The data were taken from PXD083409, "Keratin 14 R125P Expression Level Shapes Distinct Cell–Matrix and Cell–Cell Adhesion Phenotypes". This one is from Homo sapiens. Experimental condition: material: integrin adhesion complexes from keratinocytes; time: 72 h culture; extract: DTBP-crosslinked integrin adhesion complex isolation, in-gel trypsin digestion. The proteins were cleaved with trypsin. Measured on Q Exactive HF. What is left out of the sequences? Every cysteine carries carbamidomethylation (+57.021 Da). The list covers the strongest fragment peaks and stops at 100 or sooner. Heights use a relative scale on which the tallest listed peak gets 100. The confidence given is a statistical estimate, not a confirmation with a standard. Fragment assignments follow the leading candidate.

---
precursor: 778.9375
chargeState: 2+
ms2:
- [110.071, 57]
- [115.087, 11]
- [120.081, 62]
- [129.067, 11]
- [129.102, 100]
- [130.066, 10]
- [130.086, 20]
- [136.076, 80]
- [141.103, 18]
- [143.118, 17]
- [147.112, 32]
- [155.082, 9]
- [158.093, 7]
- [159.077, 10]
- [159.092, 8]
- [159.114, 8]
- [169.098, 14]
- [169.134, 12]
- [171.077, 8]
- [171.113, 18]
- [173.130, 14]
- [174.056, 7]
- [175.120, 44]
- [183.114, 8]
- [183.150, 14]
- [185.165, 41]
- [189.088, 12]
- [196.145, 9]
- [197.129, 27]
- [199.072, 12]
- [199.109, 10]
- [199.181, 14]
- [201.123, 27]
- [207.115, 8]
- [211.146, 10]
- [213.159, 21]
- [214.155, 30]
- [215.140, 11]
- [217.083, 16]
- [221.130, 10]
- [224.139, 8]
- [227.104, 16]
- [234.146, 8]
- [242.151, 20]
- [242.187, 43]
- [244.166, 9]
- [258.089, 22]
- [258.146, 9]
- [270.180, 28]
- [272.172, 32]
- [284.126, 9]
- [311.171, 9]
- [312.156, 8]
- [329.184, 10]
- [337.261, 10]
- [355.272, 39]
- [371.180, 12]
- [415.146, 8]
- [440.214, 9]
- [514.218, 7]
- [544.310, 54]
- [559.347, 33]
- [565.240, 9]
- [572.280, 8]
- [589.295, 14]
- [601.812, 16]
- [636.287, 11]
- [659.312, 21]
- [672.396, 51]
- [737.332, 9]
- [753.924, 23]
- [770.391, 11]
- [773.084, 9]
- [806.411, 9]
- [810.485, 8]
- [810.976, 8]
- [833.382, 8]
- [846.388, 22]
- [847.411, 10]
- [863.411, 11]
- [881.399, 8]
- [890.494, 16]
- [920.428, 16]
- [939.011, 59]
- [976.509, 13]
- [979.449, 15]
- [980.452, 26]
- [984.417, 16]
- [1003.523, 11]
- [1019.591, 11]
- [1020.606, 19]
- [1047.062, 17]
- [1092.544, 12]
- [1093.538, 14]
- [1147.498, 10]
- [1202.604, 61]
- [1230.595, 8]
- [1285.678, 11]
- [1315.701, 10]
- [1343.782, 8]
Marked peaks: 147.112: y1, 544.310: y5, 806.411: y7, 976.509: y9, 1202.604: y11, 601.812: y11 2+, 1315.701: y12, 242.187: b2, 355.272: b3, 129.102: y1-H2O, 130.086: y1-NH3, 337.261: b3-H2O, 120.081: immonium F
Plausible peptides:
1. LKIPEGLFDPSNVK, probable, 90%
Mods: none
Calculated monoisotopic mass: 1555.8610 Da
Error: -0.4 ppm
Share of listed intensity explained: 25%
Bond coverage: 6 of 13
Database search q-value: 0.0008
From protein: Actin-like protein 6A (ACTL6A, O96019)
Observed mass: 1555.860 Da
Order not shown by the fragments: L1-K2, P4-E5, G6-L7, F8-D9, P10-V13